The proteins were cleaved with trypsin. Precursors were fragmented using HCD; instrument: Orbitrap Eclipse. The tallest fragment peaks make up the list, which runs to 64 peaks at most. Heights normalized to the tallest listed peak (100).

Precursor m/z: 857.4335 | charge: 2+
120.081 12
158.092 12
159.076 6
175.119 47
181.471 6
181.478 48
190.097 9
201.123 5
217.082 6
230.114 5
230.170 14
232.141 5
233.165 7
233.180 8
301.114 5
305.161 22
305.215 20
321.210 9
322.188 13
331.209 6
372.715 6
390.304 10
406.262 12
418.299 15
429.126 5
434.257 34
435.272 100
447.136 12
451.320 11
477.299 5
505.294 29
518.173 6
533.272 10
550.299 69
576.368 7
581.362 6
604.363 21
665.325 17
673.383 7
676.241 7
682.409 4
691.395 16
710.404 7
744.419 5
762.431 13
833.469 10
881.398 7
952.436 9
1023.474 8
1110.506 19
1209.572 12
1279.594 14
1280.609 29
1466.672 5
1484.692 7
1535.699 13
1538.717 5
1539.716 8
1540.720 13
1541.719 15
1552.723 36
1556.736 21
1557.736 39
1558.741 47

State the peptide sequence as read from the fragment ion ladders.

From precursor m/z 857.4335 and charge 2+, the neutral mass comes to 1712.852 Da.

y series, read from the C-terminus, beginning at water plus a proton (19.018):
y1 175.119: +156.101 = R
y2 322.188: +147.069 = F
y3 435.272: +113.084 = L/I
y4 550.299: +115.027 = D
y5 665.325: +115.026 = D
y7 881.398: +216.073 = possibly D + T, or E + S (order not shown)
y8 952.436: +71.038 = A
y9 1023.474: +71.038 = A
y10 1110.506: +87.032 = S
y11 1209.572: +99.066 = V
y12 1280.609: +71.037 = A
Mass difference, last y ion to MH+: 433.25 = E with the terminal +304.21

From a start of one proton (1.007), the b ions read from the N-terminal end:
b1 434.257: +433.250 = E with the terminal +304.21
b2 505.294: +71.037 = A
b3 604.363: +99.069 = V
b4 691.395: +87.032 = S
b5 762.431: +71.036 = A
b6 833.469: +71.038 = A
b(n) 1279.594: +446.125 = unidentified residues
From the last b ion to the whole peptide (MH+ - H2O): 416.26 = unidentified residues

These singly charged ions give only part of the sequence: (+304.21)-EAVSAA<216.073>DDLFR. L is written for L/I.

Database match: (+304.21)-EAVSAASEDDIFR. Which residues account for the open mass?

216.073: SE, 216.075 by calculation
Calculated mass 1712.854 Da; observed 1712.852 Da.

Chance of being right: 99%
Fragment annotation:
m/z 175.119: y1
m/z 322.188: y2
m/z 435.272: y3
m/z 550.299: y4
m/z 665.325: y5
m/z 881.398: y7
m/z 952.436: y8
m/z 1023.474: y9
m/z 1110.506: y10
m/z 1209.572: y11
m/z 1280.609: y12
m/z 434.257: b1
m/z 505.294: b2
m/z 604.363: b3
m/z 691.395: b4
m/z 762.431: b5
m/z 833.469: b6
m/z 1279.594: b10
m/z 158.092: y1-NH3
m/z 305.161: y2-NH3
m/z 533.272: y4-NH3
m/z 673.383: b4-H2O
m/z 744.419: b5-H2O
m/z 406.262: a1
m/z 477.299: a2
m/z 576.368: a3
m/z 159.076: internal-SA
m/z 217.082: internal-SE
m/z 230.114: internal-SAA
m/z 447.136: internal-SEDD
m/z 120.081: Imm-F
m/z 305.215: tag ion